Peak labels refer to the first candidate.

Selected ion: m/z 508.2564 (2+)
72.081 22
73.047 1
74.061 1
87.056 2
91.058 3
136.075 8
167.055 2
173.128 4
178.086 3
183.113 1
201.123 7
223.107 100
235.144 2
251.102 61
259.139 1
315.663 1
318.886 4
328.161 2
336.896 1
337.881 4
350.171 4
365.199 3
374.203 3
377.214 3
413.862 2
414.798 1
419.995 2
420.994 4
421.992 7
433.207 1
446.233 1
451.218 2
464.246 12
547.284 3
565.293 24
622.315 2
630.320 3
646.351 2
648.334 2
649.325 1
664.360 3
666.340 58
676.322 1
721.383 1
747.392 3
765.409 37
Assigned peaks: 72.081 (imm. V), 74.061 (imm. T), 136.075 (imm. Y), 173.128 (int VT-CO), 183.113 (int VT-H2O), 201.123 (int VT), 223.107 (a2), 251.102 (b2), 259.139 (y2-NH3), 350.171 (b3), 374.203 (y7-H2O 2+), 377.214 (y3), 433.207 (b4-H2O), 446.233 (y4-H2O), 451.218 (b4), 464.246 (y4), 547.284 (y5-H2O), 565.293 (y5), 648.334 (y6-H2O), 666.340 (y6), 747.392 (y7-H2O), 765.409 (y7)
First choice: SYVTTSTRT
Assignment confidence: secure
Could also be: -
Mods: none
Intensity explained: 86%
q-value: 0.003
Source protein: Vimentin (VIM, P08670)
Location: 29-37
Neutral mass: 1014.498 Da
Residues the ladder does not order: S1-Y2, T7-T9

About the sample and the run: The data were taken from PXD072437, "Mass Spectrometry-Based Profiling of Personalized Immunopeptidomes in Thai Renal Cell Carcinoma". Organism(s): Homo sapiens. Recorded for this sample: material: kidney tumour tissue; clinical group: renal cell carcinoma; extract: HLA class I immunopeptides (W6/32 immunoprecipitation); fraction: 10. The spectra come from peptides that were not subjected to protease digestion. Source instrument: Q Exactive HF.